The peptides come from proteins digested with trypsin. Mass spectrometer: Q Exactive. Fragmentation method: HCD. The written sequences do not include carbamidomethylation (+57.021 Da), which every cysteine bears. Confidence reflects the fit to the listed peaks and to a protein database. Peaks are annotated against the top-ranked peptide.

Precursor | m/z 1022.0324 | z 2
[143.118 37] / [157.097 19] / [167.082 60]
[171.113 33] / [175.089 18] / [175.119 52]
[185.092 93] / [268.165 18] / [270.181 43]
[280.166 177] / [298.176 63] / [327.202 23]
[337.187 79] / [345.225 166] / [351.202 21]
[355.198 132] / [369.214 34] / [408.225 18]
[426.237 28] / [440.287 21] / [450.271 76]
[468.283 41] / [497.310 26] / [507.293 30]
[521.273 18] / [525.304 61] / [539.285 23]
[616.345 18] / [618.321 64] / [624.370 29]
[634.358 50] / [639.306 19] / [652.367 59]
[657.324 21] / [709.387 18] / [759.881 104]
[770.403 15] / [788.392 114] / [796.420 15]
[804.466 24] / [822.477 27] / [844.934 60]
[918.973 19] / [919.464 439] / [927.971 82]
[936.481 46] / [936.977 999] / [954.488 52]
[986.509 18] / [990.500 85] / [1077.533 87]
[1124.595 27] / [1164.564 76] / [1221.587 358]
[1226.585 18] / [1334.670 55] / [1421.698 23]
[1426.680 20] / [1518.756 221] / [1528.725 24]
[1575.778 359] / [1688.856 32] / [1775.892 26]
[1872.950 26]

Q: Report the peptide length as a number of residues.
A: Residues: 22.

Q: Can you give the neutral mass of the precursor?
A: 2042.050 Da, from (m/z − 1.00728) × 2.

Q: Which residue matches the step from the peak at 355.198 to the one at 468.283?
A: Between the peaks lies a gap of 113.085, matching leucine or isoleucine (L/I), for which the residue mass is 113.084.

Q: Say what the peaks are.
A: 936.977 -> y20^2, 919.464 -> y9, 1575.778 -> y17, 1221.587 -> y13, 1518.756 -> y16, 280.166 -> int PSI-18, 345.225 -> y3, 355.198 -> b4, 788.392 -> y17^2, 759.881 -> y16^2, 185.092 -> int PS, 1077.533 -> y11, 990.500 -> y10, 927.971 -> y20-18^2, 337.187 -> b4-18, 1164.564 -> y12, 450.271 -> b5-18, 618.321 -> y6, 298.176 -> int PSI, 525.304 -> b6, 844.934 -> y18^2, 167.082 -> int PS-18, 1334.670 -> y14, 175.119 -> y1, 468.283 -> b5, 143.118 -> a2, 171.113 -> b2, 1688.856 -> y18, 507.293 -> b6-18, 1124.595 -> b13, 822.477 -> b9, 1775.892 -> y19, 1872.950 -> y20, 497.310 -> a6, 804.466 -> b9-18, 539.285 -> int PSIGPS, 1421.698 -> y15, 327.202 -> a4, 440.287 -> a5, 157.097 -> int PS-28, 709.387 -> b8, 268.165 -> b3, 986.509 -> y21^2

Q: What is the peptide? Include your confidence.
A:
1) AVPSIGPSLGSSAPGFGTDGIR	near certain, 99%